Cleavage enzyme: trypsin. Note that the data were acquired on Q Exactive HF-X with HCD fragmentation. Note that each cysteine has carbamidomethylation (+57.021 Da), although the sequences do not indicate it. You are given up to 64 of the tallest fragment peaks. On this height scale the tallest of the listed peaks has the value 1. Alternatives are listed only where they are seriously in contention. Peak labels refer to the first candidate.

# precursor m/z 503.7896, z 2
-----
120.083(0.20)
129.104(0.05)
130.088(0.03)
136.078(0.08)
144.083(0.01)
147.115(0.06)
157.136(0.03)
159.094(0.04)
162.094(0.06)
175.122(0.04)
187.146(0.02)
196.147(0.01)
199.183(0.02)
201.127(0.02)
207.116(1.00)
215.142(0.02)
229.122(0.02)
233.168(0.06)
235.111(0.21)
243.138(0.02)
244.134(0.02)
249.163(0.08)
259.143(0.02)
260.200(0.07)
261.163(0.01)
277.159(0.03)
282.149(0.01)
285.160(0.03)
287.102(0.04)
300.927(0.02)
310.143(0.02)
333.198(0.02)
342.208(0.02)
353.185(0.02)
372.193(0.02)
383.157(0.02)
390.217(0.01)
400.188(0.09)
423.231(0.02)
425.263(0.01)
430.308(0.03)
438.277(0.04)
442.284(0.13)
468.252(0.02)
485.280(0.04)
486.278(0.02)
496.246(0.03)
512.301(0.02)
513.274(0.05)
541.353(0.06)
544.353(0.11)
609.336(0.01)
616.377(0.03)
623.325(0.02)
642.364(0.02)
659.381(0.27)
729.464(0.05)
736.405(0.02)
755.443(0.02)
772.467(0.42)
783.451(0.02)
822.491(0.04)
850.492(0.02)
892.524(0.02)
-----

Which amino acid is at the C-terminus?
Lysine [K].

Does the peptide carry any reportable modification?
The answer is no.

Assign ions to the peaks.
147.12 -> y1, 260.20 -> y2, 430.31 -> y4, 544.35 -> y5, 659.38 -> y6, 772.47 -> y7, 235.11 -> b2, 129.10 -> y1-18, 130.09 -> y1-17, 755.44 -> y7-17, 207.12 -> a2, 201.13 -> int(ID-28), 229.12 -> int(ID), 233.17 -> int(FI-28), 261.16 -> int(FI), 285.16 -> int(NGL), 287.10 -> int(DNG), 400.19 -> int(IDNG), 120.08 -> Imm-F

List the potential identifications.
SFIDNGLLK 0.99

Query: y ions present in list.
y1, y2, y4, y5, y6 and y7.

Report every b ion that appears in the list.
b2.

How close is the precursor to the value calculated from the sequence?
The mass error is +15.0 ppm, as the calculated m/z is 503.7820.

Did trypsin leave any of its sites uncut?
No.